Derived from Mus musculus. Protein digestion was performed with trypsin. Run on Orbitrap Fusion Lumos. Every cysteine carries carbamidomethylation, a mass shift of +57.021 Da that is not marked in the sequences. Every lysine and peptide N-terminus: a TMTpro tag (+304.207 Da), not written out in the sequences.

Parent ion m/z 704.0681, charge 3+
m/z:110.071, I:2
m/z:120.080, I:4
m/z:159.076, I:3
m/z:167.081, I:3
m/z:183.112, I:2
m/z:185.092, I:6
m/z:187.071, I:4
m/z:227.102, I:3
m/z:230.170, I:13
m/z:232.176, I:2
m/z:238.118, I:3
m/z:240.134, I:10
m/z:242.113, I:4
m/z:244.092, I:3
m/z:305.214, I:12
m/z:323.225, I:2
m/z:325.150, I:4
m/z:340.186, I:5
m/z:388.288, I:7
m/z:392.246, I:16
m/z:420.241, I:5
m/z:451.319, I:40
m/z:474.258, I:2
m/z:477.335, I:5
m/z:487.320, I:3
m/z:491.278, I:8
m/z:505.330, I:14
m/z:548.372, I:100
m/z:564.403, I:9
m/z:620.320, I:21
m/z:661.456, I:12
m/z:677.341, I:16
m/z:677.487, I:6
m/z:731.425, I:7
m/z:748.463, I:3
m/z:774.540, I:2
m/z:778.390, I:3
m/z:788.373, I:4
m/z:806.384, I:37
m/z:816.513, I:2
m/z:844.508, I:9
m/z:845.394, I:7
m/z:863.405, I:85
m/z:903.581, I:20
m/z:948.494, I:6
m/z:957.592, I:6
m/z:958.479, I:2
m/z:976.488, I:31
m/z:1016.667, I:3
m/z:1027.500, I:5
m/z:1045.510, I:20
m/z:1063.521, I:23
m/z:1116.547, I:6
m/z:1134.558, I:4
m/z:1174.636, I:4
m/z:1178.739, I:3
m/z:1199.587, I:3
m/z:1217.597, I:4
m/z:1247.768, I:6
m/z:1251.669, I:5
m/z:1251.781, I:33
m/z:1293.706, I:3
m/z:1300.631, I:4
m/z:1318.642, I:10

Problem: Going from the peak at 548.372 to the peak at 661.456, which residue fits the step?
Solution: The two peaks differ by 113.084; this matches leucine or isoleucine (L/I), residue mass 113.084.

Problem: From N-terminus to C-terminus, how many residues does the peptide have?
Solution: Residue count: 15.

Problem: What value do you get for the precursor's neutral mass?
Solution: Result 2109.182 Da; calc: (m/z − 1.00728) × 3.

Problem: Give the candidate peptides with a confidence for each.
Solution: DAEGEGLSATTLLPK
ID confidence: very strong, 99%
Close rivals: -

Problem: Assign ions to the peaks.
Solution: int(SA) 159.076, int(EG) 187.071, int(GEG) 244.092, whole tag 305.214, a_1 392.246, b_1 420.241, y_1 451.319, b_2 491.278, y_2 548.372, b_3 620.320, y_3 661.456, b_4 677.341, y_4 774.540, a_5 778.390, b_5-H2O 788.373, b_5 806.384, b_6-H2O 845.394, b_6 863.405, a_7 948.494, b_7-H2O 958.479, b_7 976.488, b_8-H2O 1045.510, b_8 1063.521, b_9-H2O 1116.547, b_9 1134.558, b_10-H2O 1217.597, b_11-H2O 1318.642

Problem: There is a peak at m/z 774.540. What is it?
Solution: Assignment for m/z 774.540: y_4, i.e. the last 4 residues (LLPK), charge 1+.

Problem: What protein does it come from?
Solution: Prenylated Rab acceptor protein 1 (Rabac1, Q9Z0S9), residues 10 to 24.

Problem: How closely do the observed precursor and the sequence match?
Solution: That is an error of +0.5 ppm, since the calculated m/z is 704.0678.